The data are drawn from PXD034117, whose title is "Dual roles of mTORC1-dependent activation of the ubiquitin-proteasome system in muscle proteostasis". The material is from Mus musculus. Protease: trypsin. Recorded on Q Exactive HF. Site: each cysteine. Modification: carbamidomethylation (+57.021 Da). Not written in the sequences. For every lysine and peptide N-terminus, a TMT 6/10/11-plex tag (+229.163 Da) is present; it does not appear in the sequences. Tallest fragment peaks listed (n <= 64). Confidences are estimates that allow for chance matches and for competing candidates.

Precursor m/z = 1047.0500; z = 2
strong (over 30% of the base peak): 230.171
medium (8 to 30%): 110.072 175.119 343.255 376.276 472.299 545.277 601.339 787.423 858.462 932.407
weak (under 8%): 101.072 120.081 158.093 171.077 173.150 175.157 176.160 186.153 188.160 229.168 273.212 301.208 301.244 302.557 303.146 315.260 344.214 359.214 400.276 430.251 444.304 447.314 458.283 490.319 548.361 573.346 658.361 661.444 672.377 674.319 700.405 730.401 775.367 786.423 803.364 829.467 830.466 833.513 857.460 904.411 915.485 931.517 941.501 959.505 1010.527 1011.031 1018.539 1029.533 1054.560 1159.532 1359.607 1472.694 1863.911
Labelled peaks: 376.276 (y1 +K), 490.319 (y2 +N), 343.255 (b1 +L), 472.299 (b2 +E), 601.339 (b3 +E), 672.377 (b4 +A), 786.423 (b6 +GG), 857.460 (b7 +A), 315.260 (a1), 444.304 (a2), 573.346 (a3), 829.467 (a7), 101.072 (imm Q), 230.171 (intact tag)
Top hit: LEEAGGATSAQVEMNK
P(correct): 0.90
Calculated monoisotopic mass: 2092.0876 Da
Precursor mass error: -1.0 ppm
Bond coverage: 8 of 15
Source protein: Myosin-8 (Myh8, P13542)
Protein positions: 1153-1168
Species: Mus musculus
Neutral mass: 2092.085 Da